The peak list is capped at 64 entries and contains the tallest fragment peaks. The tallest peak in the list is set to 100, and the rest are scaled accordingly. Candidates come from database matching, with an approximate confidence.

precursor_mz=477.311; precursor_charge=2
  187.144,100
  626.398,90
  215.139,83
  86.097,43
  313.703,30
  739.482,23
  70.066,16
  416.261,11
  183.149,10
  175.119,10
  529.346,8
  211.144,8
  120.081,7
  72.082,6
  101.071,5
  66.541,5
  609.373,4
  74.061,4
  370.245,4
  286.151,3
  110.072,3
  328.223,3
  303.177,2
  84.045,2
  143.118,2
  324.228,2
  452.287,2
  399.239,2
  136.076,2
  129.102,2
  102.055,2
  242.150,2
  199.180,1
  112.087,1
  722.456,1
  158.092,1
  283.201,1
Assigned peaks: 175.119 [y1]; 303.177 [y2]; 416.261 [y3]; 529.346 [y4]; 626.398 [y5]; 313.703 [y5^2]; 739.482 [y6]; 370.245 [y6^2]; 215.139 [b2]; 328.223 [b3]; 158.092 [y1-NH3]; 286.151 [y2-NH3]; 399.239 [y3-NH3]; 609.373 [y5-NH3]; 722.456 [y6-NH3]; 74.061 [a1]; 187.144 [a2]; 183.149 [internal LP-CO]; 211.144 [internal LP]; 242.150 [internal LQ]; 324.228 [internal LLP]; 452.287 [internal PLLQ]; 70.066 [imm. P]; 84.045 [imm. Q-NH3]; 86.097 [imm. L/I]; 101.071 [imm. Q]; 112.087 [imm. R-NH3]
Suggested sequence: TLLPLLQR 99%
Molecular formula: C44H80N12O11; Calculated monoisotopic mass: 952.6070 Da; Explained intensity: 94%; Backbone bonds with an ion: 6 of 7; Precursor neutral mass: 952.607 Da; Order not fixed by the main ion series: T1-L2

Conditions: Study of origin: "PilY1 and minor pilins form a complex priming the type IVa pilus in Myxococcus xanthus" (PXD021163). The sample analysed here came from Myxococcus xanthus DK 1622. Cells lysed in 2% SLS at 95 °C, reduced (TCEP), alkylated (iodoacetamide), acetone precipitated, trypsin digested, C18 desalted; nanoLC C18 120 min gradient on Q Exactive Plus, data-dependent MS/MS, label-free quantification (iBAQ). Experimental condition: strain: DK1622 derivative. The proteins had been digested by trypsin.